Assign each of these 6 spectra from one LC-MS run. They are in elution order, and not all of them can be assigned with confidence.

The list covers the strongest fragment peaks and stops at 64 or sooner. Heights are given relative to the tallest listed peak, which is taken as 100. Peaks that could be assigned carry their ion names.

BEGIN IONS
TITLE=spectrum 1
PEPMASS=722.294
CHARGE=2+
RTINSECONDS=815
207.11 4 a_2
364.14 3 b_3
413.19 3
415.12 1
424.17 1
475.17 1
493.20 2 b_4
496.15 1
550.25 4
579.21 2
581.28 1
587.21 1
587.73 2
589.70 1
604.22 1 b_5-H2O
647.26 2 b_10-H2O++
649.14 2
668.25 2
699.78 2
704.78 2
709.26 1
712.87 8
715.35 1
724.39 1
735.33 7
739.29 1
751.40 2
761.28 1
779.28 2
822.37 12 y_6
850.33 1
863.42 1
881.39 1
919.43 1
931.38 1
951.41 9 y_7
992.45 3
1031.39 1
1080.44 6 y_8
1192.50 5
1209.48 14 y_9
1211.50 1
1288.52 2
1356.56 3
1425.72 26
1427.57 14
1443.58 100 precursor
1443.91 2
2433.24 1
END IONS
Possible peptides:
1. FSEEEMLC(+57.02)ERN (0.75)
Measured neutral mass: 1442.573 Da

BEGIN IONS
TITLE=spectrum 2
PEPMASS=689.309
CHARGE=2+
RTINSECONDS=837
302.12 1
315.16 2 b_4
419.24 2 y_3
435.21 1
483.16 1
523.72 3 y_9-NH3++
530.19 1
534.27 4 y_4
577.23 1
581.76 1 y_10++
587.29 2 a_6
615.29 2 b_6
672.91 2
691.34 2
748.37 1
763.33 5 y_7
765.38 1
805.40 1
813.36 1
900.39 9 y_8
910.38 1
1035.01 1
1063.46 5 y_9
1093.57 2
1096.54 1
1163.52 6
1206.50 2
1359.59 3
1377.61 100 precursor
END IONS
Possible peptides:
1. SGAVYHGGDDLMR (0.90)
Measured neutral mass: 1376.603 Da

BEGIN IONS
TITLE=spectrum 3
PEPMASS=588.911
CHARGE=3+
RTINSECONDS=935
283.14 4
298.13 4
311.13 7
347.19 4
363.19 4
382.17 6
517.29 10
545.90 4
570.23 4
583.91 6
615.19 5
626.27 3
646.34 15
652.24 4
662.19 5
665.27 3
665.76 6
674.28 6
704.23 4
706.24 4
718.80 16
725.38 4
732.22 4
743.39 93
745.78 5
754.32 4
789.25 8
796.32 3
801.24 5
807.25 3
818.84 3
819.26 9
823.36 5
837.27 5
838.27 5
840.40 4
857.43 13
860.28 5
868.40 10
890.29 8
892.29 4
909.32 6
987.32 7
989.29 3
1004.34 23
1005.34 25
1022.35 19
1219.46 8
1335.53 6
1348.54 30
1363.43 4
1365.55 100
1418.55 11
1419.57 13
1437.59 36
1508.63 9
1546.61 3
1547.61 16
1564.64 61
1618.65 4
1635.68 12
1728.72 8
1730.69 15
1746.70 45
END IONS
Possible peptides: unknown
Measured neutral mass: 1763.711 Da

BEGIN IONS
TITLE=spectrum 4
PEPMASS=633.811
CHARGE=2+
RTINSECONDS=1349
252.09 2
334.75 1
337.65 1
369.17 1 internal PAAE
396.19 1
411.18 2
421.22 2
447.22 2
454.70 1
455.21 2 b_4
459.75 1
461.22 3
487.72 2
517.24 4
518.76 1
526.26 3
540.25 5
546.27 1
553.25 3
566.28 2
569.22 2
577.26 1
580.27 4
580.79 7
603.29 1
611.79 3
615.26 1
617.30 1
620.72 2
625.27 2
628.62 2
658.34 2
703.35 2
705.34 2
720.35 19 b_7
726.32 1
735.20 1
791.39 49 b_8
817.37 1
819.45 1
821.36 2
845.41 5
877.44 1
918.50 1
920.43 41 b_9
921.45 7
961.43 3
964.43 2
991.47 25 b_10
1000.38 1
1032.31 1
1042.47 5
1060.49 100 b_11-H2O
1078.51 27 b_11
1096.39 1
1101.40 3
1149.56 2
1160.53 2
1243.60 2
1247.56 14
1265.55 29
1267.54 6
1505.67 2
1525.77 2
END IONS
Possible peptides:
1. VPEEPPAAEASVA (0.95)
Measured neutral mass: 1265.607 Da

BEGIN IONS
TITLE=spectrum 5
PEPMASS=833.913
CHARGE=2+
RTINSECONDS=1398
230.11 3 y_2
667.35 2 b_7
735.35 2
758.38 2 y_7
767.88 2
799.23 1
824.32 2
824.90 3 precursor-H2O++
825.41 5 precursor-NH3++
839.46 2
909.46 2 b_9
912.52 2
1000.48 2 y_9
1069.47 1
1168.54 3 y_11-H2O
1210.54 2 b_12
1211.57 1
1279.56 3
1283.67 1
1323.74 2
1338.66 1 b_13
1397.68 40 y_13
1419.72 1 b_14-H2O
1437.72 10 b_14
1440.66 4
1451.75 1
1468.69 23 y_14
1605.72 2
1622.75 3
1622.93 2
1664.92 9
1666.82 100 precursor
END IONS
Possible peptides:
1. VVAPNGEELDADKVPN (0.90)
Measured neutral mass: 1665.811 Da

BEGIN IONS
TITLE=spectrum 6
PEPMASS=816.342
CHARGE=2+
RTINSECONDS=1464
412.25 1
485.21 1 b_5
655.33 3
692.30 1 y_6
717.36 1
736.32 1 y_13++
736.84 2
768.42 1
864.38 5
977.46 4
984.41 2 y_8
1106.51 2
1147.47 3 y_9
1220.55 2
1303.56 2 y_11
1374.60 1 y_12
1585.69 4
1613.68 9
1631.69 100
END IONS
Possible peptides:
1. C(+57.02)PAGVYEYVEDDSK (0.90)
Measured neutral mass: 1630.669 Da

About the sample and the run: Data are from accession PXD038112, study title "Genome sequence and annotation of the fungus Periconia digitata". Origin (species): Periconia digitata. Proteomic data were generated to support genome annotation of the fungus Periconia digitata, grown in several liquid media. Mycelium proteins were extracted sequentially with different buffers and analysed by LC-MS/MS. Recorded for this sample: strain: Y3 (CNCM I-4278); material: mycelium. Cleavage enzyme: trypsin. Instrument for these spectra: timsTOF Pro.